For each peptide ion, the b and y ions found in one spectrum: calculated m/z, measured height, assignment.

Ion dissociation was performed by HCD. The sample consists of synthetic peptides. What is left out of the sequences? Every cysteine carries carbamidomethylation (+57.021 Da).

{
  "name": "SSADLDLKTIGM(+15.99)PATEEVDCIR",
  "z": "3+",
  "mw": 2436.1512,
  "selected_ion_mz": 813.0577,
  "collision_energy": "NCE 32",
  "mz": [175.071,175.119,361.135,448.234,474.219,563.261,589.246,595.280,662.329,702.330,791.372,804.374,830.425,868.421,920.414,1021.462,1075.485,1092.499,1101.579,1189.552,1393.609],
  "int": [0.186,0.203,0.220,0.424,0.068,0.254,0.085,0.136,0.373,0.085,0.390,0.051,0.051,0.102,0.407,1.000,0.068,0.220,0.119,0.932,0.051],
  "annotation": ["b2","y1","b4","y3","b5","y4","b6","y10²⁺","y5","b7","y6","y14²⁺","b8","y15²⁺","y7","y8","b20²⁺","y9","b11","y10","y12"]
}

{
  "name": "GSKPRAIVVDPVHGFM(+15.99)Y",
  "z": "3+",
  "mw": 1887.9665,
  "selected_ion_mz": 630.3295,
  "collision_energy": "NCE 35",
  "mz": [137.081,145.061,182.081,263.658,273.156,299.177,329.117,355.719,405.253,433.697,454.787,476.185,512.301,526.310,533.206,560.827,597.347,610.362,670.265,678.891,707.402,710.431,769.334,780.936,808.916,809.499,854.454,866.387,908.568,981.413,1023.595,1080.482,1179.550,1219.716],
  "int": [0.050,0.140,0.710,0.090,0.020,0.180,0.380,0.540,0.720,0.120,0.220,0.070,0.590,0.050,0.040,0.150,0.190,0.130,0.590,0.140,0.370,0.790,0.050,0.200,0.200,1.000,0.150,0.720,0.180,0.300,0.740,0.160,0.030,0.240],
  "annotation": ["b3²⁺","b2","y1","b5²⁺","b3","b6²⁺","y2","b7²⁺","b8²⁺","y7²⁺","b9²⁺","y3","b10²⁺","b5","y4","b11²⁺","b6","b12²⁺","y5","b13²⁺","b14²⁺","b7","y6","b15²⁺","y14²⁺","b8","b16²⁺","y7","b9","y8","b10","y9","y10","b12"]
}

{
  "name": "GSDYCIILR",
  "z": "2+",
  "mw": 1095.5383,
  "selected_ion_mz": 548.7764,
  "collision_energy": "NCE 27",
  "mz": [145.061,175.119,260.088,288.203,337.705,401.287,419.236,423.151,476.750,514.371,583.182,674.402,696.266,809.350,837.465,952.492],
  "int": [0.110,0.180,0.210,0.250,0.060,0.390,0.130,0.060,0.040,0.520,0.050,1.000,0.040,0.030,0.380,0.290],
  "annotation": ["b2","y1","b3","y2","y5²⁺","y3","y6²⁺","b4","y7²⁺","y4","b5","y5","b6","b7","y6","y7"]
}

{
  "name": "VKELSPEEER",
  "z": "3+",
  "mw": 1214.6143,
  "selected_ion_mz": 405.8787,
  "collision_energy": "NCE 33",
  "mz": [175.119,228.171,279.168,304.162,327.695,330.153,357.213,373.669,433.204,470.297,557.329,558.780,562.247,659.299,746.332,859.416,988.458],
  "int": [0.430,0.100,0.020,0.610,0.040,0.880,0.140,0.030,0.960,0.050,0.140,0.040,1.000,0.800,0.080,0.060,0.040],
  "annotation": ["y1","b2","b5²⁺","y2","b6²⁺","y5²⁺","b3","y6²⁺","y3","b4","b5","y9²⁺","y4","y5","y6","y7","y8"]
}

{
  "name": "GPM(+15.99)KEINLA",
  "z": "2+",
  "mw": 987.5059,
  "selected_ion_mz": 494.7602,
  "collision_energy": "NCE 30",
  "mz": [155.081,203.139,302.117,317.182,336.673,393.694,430.212,450.236,466.250,559.254,672.339,687.404,786.381,834.439,899.466],
  "int": [0.100,0.470,0.070,0.030,0.040,0.420,0.110,0.210,0.130,0.140,0.260,0.100,1.000,0.100,0.030],
  "annotation": ["b2","y2","b3","y3","b6²⁺","b7²⁺","b4","b8²⁺","y8²⁺","b5","b6","y6","b7","y7","b8"]
}

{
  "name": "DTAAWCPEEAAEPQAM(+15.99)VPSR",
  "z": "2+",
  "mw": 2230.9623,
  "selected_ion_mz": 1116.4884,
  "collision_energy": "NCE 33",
  "mz": [175.119,217.082,288.119,359.156,359.204,458.272,545.235,605.308,676.345,705.266,764.359,804.403,844.374,901.456,1030.499,1060.404,1101.536,1172.573,1301.615,1527.711,1687.741],
  "int": [0.080,0.070,0.270,0.640,0.390,0.140,0.250,0.070,0.030,0.210,0.070,0.030,0.030,1.000,0.260,0.030,0.240,0.180,0.090,0.430,0.050],
  "annotation": ["y1","b2","b3","b4","y3","y4","b5","y5","y6","b6","y14²⁺","y7","y15²⁺","y8","y9","b9","y10","y11","y12","y14","y15"]
}

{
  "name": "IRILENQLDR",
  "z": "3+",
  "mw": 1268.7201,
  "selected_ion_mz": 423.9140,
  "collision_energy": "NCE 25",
  "mz": [175.119,192.142,202.119,248.684,266.148,270.192,290.146,313.205,323.169,370.227,383.277,403.230,434.256,496.361,531.289,578.825,625.403,645.331,739.446,774.374,867.505],
  "int": [0.250,0.020,0.020,0.030,0.030,0.160,0.760,0.100,0.040,0.180,0.340,1.000,0.090,0.510,0.250,0.030,0.520,0.150,0.190,0.030,0.090],
  "annotation": ["y1","b3²⁺","y3²⁺","b4²⁺","y4²⁺","b2","y2","b5²⁺","y5²⁺","b6²⁺","b3","y3","b7²⁺","b4","y4","y9²⁺","b5","y5","b6","y6","b7"]
}

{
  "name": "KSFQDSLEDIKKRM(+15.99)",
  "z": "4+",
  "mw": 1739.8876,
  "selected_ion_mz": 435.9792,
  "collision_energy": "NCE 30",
  "mz": [166.053,216.134,231.148,246.134,289.676,303.648,322.154,346.218,347.164,350.199,363.203,379.210,403.731,417.552,450.249,460.238,468.253,491.261,524.795,568.311,578.344,606.288,625.824,691.428,693.320,806.455,935.498],
  "int": [0.220,0.070,0.030,0.040,0.050,0.040,0.060,0.330,0.030,0.040,0.210,0.030,0.230,0.020,0.160,0.070,1.000,0.100,0.820,0.540,0.130,0.220,0.470,0.050,0.080,0.060,0.030],
  "annotation": ["y1","b2","y5³⁺","b4²⁺","y4²⁺","b5²⁺","y2","y5²⁺","b6²⁺","y8³⁺","b3","y9³⁺","y6²⁺","y10³⁺","y3","y11³⁺","y7²⁺","b4","y8²⁺","y9²⁺","y4","b5","y10²⁺","y5","b6","y6","y7"]
}

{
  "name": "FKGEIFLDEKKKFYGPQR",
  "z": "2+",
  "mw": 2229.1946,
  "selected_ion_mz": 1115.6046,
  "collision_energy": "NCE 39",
  "mz": [175.119,276.171,333.192,400.230,457.252,462.235,575.319,620.315,722.387,767.383,828.449,835.471,895.478,949.512,950.498,978.023,1023.573,1151.668,1280.711,1335.731,1395.738,1508.822,1655.890,1955.039],
  "int": [0.480,0.620,0.250,0.190,0.780,0.530,0.270,0.600,0.150,1.000,0.150,0.130,0.990,0.080,0.060,0.120,0.980,0.730,0.940,0.090,1.000,0.750,0.580,0.170],
  "annotation": ["y1","b2","b3","y3","y4","b4","b5","y5","b6","y6","y13²⁺","b7","y7","y15²⁺","b8","y16²⁺","y8","y9","y10","b11","y11","y12","y13","y16"]
}

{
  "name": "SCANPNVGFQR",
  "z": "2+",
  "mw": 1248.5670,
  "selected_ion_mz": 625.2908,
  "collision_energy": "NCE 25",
  "mz": [175.119,248.070,303.178,319.107,409.219,433.150,450.246,466.241,507.267,530.203,581.775,606.336,644.246,720.379,743.314,817.432,931.474,1002.512],
  "int": [0.030,0.430,0.040,0.200,0.100,0.280,0.030,0.040,0.310,0.010,0.030,0.060,0.010,0.050,0.070,1.000,0.260,0.320],
  "annotation": ["y1","b2","y2","b3","y7²⁺","b4","y3","y8²⁺","y4","b5","y10²⁺","y5","b6","y6","b7","y7","y8","y9"]
}

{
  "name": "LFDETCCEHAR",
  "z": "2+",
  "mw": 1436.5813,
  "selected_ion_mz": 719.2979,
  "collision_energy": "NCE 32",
  "mz": [175.119,246.156,261.160,376.187,383.215,416.663,467.187,512.258,531.708,589.222,662.756,672.288,832.319,933.367,1062.409,1177.436,1324.505],
  "int": [0.130,0.170,0.150,0.180,0.200,0.040,0.160,0.110,0.040,0.240,0.460,0.220,0.420,0.540,0.270,1.000,0.120],
  "annotation": ["y1","y2","b2","b3","y3","y6²⁺","y7²⁺","y4","y8²⁺","y9²⁺","y10²⁺","y5","y6","y7","y8","y9","y10"]
}